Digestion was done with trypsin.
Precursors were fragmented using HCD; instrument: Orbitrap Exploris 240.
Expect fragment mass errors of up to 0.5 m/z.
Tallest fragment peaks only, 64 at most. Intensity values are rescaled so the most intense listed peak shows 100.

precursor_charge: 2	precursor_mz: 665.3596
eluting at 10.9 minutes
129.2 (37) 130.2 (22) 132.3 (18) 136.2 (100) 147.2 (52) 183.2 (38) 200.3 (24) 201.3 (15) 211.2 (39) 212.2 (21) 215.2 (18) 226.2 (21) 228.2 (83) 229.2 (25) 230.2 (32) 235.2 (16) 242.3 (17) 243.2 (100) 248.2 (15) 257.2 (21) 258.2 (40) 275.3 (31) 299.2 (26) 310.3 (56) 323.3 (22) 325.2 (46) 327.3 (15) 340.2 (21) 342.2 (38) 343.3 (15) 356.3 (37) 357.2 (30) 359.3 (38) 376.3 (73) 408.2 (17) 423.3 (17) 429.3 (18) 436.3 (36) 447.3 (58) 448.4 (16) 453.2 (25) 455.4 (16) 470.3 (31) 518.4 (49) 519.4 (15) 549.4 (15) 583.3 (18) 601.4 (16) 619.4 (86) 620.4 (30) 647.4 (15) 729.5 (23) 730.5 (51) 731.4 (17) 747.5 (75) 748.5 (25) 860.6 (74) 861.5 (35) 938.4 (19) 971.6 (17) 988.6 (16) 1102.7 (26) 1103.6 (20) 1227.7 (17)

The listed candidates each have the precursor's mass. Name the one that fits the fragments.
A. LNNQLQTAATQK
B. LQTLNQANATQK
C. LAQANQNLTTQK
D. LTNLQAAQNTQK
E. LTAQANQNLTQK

Candidate A, LNNQLQTAATQK. Compare the matched b and y ions: 15 for A, 6 for B, 3 for C, 4 for D and 6 for E.

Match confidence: 0.99
Peaks accounted for:
619.4 → y6
228.2 → b2
747.5 → y7
860.6 → y8
376.3 → y3
447.3 → y4
310.3 → y6^2
147.2 → y1
518.4 → y5
325.2 → b3-17
211.2 → b2-17
342.2 → b3
359.3 → y3-17
129.2 → y1-18
861.5 → y8 iso1
275.3 → y2
470.3 → b4
620.4 → y6 iso1
1102.7 → y10
748.5 → y7 iso1
453.2 → b4-17
200.3 → a2
729.5 → y7-18
257.2 → y2-18
1103.6 → y10 iso1
429.3 → y4-18
583.3 → b5
971.6 → y9-17
601.4 → y6-18
448.4 → y4 iso1
988.6 → y9
519.4 → y5 iso1